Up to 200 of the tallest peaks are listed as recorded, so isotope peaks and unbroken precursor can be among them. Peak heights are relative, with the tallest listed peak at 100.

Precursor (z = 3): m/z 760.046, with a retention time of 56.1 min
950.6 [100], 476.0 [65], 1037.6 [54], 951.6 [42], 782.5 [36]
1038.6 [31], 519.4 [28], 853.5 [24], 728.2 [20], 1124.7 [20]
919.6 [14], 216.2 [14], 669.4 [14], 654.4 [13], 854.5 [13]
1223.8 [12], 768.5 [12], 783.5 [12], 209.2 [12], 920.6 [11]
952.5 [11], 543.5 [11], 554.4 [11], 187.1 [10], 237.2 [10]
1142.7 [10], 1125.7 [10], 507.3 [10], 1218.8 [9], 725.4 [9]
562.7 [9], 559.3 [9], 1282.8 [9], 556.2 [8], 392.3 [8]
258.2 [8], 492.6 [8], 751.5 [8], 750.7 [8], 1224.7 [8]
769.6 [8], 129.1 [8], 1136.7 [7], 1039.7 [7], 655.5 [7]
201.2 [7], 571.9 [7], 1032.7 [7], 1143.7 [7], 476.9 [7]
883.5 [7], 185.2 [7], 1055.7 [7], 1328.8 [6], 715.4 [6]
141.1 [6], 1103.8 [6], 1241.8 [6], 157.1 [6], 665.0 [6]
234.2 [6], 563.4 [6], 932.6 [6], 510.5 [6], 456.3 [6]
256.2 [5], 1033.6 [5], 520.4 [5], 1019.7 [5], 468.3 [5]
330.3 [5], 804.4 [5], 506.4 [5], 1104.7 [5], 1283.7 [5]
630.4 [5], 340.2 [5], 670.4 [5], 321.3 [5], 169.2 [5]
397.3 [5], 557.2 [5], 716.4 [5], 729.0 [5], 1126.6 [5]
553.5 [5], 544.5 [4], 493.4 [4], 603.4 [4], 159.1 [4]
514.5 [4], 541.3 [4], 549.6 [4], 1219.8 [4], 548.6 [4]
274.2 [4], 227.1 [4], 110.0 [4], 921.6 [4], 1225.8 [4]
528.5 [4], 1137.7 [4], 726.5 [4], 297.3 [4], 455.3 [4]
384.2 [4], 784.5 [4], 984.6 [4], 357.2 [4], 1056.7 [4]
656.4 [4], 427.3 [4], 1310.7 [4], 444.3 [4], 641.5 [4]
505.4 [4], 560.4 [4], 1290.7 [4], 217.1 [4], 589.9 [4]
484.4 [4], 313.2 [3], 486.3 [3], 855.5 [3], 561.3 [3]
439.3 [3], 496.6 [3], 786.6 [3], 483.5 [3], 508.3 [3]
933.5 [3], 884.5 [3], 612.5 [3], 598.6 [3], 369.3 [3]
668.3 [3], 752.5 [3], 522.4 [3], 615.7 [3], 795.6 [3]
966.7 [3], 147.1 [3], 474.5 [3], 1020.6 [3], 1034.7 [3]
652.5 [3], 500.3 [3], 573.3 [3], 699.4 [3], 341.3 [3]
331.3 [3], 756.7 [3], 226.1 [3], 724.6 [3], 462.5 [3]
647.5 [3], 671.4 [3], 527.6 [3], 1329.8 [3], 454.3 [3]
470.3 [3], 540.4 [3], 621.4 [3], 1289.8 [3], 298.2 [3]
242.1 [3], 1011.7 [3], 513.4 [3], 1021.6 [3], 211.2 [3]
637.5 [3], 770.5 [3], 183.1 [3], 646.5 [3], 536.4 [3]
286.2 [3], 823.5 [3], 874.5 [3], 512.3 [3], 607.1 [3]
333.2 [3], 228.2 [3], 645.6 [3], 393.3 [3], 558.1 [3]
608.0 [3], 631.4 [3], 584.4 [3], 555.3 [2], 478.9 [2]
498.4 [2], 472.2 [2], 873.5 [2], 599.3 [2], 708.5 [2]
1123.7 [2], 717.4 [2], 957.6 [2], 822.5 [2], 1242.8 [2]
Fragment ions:
234.2: y2 +SK
321.3: y3 +S
392.3: y4 +A
507.3: y5 +D
654.4: y6 +F
725.4: y7 +A
782.5: y8 +G
853.5: y9 +A
950.6: y10 +P
476.0: y10++
1037.6: y11 +S
519.4: y11++
1136.7: y12 +V
216.2: b2 +SK
330.3: b3 +N
669.4: b6 +PEI
768.5: b7 +V
883.5: b8 +N[Deamidated]
984.6: b9 +T
1055.7: b10 +A
1142.7: b11 +S
1241.8: b12 +V
1328.8: b13 +S
1124.7: b11-H2O
1223.8: y13 or b12-H2O
393.3: y4 isotope
508.3: y5 isotope
655.5: y6 isotope
670.4: b6 isotope
726.5: y7 isotope
769.6: b7 isotope
783.5: y8 isotope
854.5: y9 isotope
884.5: b8 isotope
951.6: y10 isotope
1038.6: y11 isotope
1056.7: b10 isotope
1125.7: b11-H2O isotope
1137.7: y12 isotope
1143.7: b11 isotope
1242.8: b12 isotope
1329.8: b13 isotope
Ranking: {"SKNPEIVN[Deamidated]TASVSPAGAFDASSK": 0.95}
Elemental formula: C97H156N26O37; Calculated monoisotopic mass: 2277.1125 Da; Bond coverage: 18 of 22; Protein: Eukaryotic porin protein (TGME49_263300, A0A125YUK0); Neutral mass: 2277.116 Da; Residues whose order the peaks leave open: S1-K2, P4-I6, S22-K23

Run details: The sample was prepared from Toxoplasma gondii. Enzymatic digestion was performed using trypsin. MS instrument: Orbitrap Eclipse. Fragment masses are of low resolution, good to about 0.5 m/z.